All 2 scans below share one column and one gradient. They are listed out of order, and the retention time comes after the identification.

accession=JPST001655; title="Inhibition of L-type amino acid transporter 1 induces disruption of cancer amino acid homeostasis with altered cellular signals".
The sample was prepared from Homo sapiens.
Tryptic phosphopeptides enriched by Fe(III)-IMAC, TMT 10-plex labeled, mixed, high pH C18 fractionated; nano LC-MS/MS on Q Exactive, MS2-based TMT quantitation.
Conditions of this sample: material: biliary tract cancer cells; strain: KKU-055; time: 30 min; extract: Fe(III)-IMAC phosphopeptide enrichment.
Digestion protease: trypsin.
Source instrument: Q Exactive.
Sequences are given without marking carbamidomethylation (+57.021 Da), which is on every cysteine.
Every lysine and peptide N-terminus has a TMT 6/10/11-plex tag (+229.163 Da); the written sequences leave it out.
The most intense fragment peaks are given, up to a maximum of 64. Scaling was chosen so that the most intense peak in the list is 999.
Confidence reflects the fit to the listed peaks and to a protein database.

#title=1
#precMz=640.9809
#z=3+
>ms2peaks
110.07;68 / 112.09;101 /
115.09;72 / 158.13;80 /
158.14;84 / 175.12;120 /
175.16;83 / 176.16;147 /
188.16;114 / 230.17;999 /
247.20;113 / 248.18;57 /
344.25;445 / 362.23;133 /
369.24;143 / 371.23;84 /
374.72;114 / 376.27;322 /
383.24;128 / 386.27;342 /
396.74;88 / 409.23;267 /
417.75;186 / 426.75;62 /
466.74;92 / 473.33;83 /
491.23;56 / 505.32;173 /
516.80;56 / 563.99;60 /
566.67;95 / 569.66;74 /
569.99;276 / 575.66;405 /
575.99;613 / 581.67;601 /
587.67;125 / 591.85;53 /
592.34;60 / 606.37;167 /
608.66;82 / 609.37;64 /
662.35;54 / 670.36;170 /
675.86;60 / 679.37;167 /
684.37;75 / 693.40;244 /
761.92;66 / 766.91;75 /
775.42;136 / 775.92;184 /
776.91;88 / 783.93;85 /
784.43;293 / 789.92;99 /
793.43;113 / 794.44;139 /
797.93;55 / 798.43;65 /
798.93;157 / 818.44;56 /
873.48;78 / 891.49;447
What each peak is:
y1: 376.27
y2: 505.32
y3: 606.37
y4: 693.40
y5: 794.44
y6: 891.49
b1: 386.27
y6-H2O: 873.48
b4-H3PO4: 609.37
b5-H3PO4(2+): 383.24
b6-H3PO4(2+): 466.74
immonium R-NH3: 112.09
whole tag: 230.17
Sequence: RPS[Phospho]GRS[Phospho]PTSTEK [95%]
tR = 35.5 min

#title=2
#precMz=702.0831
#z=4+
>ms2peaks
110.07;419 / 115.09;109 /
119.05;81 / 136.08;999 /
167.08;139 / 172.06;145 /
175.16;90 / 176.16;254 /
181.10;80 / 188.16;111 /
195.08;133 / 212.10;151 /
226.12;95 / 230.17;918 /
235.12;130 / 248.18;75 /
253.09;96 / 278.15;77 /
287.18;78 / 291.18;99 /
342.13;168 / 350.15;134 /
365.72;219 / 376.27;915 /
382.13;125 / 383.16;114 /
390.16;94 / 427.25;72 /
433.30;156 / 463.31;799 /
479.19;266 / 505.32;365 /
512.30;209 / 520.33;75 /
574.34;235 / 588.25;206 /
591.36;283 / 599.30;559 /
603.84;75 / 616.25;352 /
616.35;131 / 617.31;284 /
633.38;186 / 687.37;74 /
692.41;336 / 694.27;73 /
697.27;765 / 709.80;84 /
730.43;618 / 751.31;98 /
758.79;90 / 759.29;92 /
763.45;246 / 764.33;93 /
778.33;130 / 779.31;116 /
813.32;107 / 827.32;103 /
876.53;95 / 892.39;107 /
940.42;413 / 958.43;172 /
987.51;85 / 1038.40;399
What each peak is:
y1: 376.27
y2: 463.31
y3: 591.36
y4: 692.41
y5: 763.45
y6: 876.53
b4: 697.27
b7: 1038.40
b10(2+): 694.27
b11(2+): 758.79
b12(2+): 827.32
y3-NH3: 574.34
y3-H2O(2+): 287.18
b2-H3PO4: 427.25
b4-H3PO4: 599.30
b7-H3PO4: 940.42
b11-H3PO4(2+): 709.80
b12-H3PO4(2+): 778.33
PH internal: 235.12
HD internal: 253.09
DPE internal: 342.13
DPH internal: 350.15
HDE internal: 382.13
EDPH internal: 479.19
PHDEH internal: 616.25
PHDEHY internal: 779.31
immonium H: 110.07
immonium Y: 136.08
whole tag: 230.17
b11(2+) iso1: 759.29
Sequence: S[Phospho]QGDPEDPHDEHYLLATQSK [99%]
tR = 58.9 min